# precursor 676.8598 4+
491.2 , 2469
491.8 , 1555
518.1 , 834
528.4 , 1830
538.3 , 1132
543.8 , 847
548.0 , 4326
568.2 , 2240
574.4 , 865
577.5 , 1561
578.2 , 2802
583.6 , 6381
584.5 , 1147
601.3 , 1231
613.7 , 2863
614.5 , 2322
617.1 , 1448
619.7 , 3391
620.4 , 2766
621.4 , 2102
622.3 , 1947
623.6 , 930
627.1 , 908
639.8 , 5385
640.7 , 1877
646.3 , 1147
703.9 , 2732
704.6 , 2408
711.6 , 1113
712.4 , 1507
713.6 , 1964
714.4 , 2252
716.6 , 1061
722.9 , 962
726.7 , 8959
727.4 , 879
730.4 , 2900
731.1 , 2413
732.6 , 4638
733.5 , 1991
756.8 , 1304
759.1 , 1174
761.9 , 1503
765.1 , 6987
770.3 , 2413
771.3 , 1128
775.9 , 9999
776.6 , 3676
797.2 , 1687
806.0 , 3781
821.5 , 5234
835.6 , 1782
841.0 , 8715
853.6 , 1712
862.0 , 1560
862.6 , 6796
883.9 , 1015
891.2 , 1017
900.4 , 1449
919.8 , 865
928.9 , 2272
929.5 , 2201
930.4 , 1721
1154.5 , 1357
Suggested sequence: ALDLDPSKTNVSGGAIALGH[Carbamidomethyl]PLGGSGSR
Match probability: 0.70
Neutral mass: 2703.410 Da
Assigned peaks:
m/z 528.4: b5 or b10++
m/z 548.0: y11++
m/z 583.6: y12++
m/z 639.8: y13++
m/z 703.9: y15++
m/z 712.4: b7
m/z 726.7: y23+++
m/z 730.4: y8
m/z 732.6: y16++
m/z 765.1: y24+++
m/z 775.9: y17++
m/z 806.0: b17++
m/z 841.0: y26+++
m/z 862.6: b18++
m/z 891.2: b19++
m/z 1154.5: b11

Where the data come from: The specimen is from Mus musculus. Recorded for this sample: material: heart ventricle lysate. The digestion used trypsin. Tandem mass spectra were obtained on LTQ Orbitrap Discovery by means of CID fragmentation. Fragment tolerance: 0.5 m/z.